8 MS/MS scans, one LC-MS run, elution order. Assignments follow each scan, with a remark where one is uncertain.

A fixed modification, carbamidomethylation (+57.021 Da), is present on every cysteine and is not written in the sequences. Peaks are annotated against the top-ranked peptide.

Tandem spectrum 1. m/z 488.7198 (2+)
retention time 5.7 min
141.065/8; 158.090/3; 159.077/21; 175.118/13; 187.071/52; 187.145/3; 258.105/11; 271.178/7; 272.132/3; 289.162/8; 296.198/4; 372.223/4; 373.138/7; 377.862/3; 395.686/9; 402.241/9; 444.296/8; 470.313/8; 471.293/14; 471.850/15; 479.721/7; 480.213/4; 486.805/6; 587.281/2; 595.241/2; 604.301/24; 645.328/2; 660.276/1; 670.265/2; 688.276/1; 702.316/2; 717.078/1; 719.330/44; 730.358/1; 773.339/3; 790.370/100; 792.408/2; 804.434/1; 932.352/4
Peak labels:
mz,ion
175.118,y(1) +R
289.162,y(2) +N
402.241,y(3) +L
604.301,y(5) +DS
719.330,y(6) +D
790.370,y(7) +A
395.686,y(7)^2+
187.071,b(2) +GE
258.105,b(3) +A
373.138,b(4) +D
688.276,b(7) +DSL
158.090,y(1)-NH3
272.132,y(2)-NH3
587.281,y(5)-NH3
702.316,y(6)-NH3
773.339,y(7)-NH3
670.265,b(7)-H2O
159.077,a(2)
479.721,parent-H2O^2+
480.213,parent-NH3^2+
Best candidate: GEADDSLNR (very high)
Precursor mass error: -0.7 ppm
Bond coverage: 6 of 8

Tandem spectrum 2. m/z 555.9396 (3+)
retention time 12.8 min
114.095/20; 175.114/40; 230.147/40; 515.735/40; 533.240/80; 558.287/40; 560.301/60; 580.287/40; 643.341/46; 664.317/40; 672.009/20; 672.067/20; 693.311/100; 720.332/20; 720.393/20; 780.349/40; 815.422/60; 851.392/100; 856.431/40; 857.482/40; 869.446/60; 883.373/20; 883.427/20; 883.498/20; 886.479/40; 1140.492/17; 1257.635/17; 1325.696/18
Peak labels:
mz,ion
693.311,y(6)
780.349,y(7) +S
851.392,y(8) +A
558.287,b(6)
815.422,b(9) +ASV
886.479,b(10) +A
869.446,b(10)-NH3
Best candidate: TLANSAASVASSTDNTR (high)
Precursor mass error: +0.2 ppm
Bond coverage: 4 of 16

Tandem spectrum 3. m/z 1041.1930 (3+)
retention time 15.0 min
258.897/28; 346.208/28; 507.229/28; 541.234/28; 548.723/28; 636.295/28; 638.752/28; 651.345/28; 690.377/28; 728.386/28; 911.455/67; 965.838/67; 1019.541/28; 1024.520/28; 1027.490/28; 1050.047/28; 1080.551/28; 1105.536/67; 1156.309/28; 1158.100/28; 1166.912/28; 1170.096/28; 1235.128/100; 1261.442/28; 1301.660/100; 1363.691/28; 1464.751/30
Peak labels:
mz,ion
346.208,y(3) +AQK
1105.536,y(11)
1301.660,y(13) +PV
651.345,y(13)^2+
1170.096,y(21)^2+
541.234,b(5)
1024.520,b(9)
636.295,b(6)-H2O
Best candidate: NNPNTIEQLRQQQQQPVSTSEGQAVAQK (low)

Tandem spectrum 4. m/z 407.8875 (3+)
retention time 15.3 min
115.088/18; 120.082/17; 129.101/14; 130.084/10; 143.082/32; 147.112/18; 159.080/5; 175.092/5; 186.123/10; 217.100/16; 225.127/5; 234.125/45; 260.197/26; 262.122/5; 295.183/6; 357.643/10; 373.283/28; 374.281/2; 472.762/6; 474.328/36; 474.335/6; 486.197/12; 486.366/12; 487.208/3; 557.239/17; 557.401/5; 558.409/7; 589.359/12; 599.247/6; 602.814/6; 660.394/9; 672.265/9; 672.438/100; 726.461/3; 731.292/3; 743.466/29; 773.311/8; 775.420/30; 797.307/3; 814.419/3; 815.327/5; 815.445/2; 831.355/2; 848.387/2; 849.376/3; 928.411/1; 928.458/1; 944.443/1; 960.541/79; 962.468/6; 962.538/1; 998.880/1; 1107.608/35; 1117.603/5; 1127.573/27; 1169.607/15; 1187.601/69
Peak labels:
mz,ion
147.112,y(1) +K
260.197,y(2) +L
373.283,y(3) +L
474.328,y(4) +T
589.359,y(5) +D
295.183,y(5)^2+
660.394,y(6) +A
775.420,y(7) +D
960.541,y(9) +GK
1107.608,y(10) +F
262.122,b(2) +NF
849.376,b(8)
962.468,b(9) +L
129.101,y(1)-H2O
130.084,y(1)-NH3
731.292,b(7)-NH3
831.355,b(8)-H2O
944.443,b(9)-H2O
234.125,a(2)
186.123,internal GK
120.082,imm. F
Best candidate: NFGKDADTLLK (very high)
Precursor mass error: +0.5 ppm
Bond coverage: 9 of 10

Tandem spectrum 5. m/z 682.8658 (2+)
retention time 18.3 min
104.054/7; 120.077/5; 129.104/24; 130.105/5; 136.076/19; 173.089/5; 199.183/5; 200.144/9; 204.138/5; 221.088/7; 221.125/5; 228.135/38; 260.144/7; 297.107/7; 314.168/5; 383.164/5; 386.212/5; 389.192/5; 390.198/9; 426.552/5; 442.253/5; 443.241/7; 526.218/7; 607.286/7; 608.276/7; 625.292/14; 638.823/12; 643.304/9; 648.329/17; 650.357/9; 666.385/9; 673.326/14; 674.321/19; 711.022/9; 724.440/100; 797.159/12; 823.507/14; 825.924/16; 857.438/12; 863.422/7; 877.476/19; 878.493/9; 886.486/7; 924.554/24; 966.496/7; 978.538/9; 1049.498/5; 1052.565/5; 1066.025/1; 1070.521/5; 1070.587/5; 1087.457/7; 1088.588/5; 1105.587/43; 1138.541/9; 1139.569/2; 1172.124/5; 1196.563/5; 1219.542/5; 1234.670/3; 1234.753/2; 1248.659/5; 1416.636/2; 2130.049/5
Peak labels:
mz,ion
390.198,y(3) +NEK
650.357,y(5) +IF
877.476,y(7) +VQ
1105.587,y(9) +EV
260.144,b(2) +MK
389.192,b(3) +E
129.104,y(1)-H2O
104.054,imm. M
Best candidate: MKEVVQIFNEK (high)
Precursor mass error: +0.1 ppm
Bond coverage: 5 of 10

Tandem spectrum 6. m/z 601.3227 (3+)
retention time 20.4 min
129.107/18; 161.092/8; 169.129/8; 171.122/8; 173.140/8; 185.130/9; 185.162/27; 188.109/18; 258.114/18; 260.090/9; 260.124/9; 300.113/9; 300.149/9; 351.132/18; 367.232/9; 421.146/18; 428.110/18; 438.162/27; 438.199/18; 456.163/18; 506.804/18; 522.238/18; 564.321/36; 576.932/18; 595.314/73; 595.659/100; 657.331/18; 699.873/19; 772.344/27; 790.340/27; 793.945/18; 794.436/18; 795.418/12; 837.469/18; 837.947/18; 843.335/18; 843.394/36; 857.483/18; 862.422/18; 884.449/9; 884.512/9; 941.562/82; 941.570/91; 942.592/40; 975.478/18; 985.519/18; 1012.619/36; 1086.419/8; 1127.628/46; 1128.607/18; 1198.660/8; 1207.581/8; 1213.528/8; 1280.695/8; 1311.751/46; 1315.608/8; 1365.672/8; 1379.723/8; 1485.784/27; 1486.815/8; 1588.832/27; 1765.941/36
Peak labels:
mz,ion
941.570,y(8)
1012.619,y(9) +A
506.804,y(9)^2+
1127.628,y(10) +D
564.321,y(10)^2+
1198.660,y(11) +A
1311.751,y(12) +L
793.945,y(15)^2+ +TSS
1315.608,b(13)
657.331,b(7)-H2O
772.344,b(8)-H2O
843.394,b(9)-H2O
595.314,parent-H2O^3+
Best candidate: QSTSSLADAPVEELVKK (high)
Precursor mass error: -0.4 ppm
Bond coverage: 7 of 16

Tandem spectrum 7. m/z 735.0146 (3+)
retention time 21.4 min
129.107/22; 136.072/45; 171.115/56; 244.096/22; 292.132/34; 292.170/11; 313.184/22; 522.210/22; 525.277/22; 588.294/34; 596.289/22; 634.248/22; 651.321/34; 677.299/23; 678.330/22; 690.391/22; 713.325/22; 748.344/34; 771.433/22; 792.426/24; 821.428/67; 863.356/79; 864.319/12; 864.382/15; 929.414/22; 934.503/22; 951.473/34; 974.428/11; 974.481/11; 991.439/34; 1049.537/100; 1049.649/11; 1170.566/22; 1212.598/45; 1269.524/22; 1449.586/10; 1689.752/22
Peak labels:
mz,ion
677.299,y(6)
748.344,y(7) +A
991.439,y(9) +QD
1269.524,y(11) +DY
171.115,b(2) +VA
690.391,b(6)
821.428,b(7) +M
934.503,b(8) +I
1049.537,b(9) +D
525.277,b(9)^2+
1212.598,b(10) +Y
244.096,internal QD
292.132,internal YQ
Best candidate: VALKYDMIDYQDASNVDDK (high)
Precursor mass error: +3.1 ppm
Bond coverage: 8 of 18

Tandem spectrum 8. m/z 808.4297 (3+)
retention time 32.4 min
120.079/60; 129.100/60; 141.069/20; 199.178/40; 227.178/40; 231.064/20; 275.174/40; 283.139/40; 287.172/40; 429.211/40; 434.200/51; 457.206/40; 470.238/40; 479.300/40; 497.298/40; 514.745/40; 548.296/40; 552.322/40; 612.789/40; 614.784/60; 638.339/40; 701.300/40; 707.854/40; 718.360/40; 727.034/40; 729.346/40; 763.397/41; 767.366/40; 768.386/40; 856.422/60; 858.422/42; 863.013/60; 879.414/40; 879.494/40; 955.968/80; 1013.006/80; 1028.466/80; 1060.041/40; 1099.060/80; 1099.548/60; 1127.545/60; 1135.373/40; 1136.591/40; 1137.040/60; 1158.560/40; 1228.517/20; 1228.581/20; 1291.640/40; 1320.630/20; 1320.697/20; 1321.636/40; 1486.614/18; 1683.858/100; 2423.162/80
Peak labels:
mz,ion
434.200,y(4)
1228.581,y(11)
614.784,y(11)^2+
707.854,y(13)^2+ +SV
1683.858,y(16) +GVL
1013.006,y(19)^2+ +NNI
1099.060,y(21)^2+ +AT
227.178,b(2) +IL
879.494,b(9)-NH3
199.178,a(2)
Best candidate: ILATNNIGVLSVADNLHMISDGR (high)
Precursor mass error: +1.4 ppm
Bond coverage: 6 of 22

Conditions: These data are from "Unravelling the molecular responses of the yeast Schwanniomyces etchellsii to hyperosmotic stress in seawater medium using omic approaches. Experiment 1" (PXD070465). The sample: organism: Schwanniomyces etchellsii; strain: CECT 11406; material: yeast cells. Proteins were proteolysed with trypsin. Spectra were acquired on TripleTOF 6600+.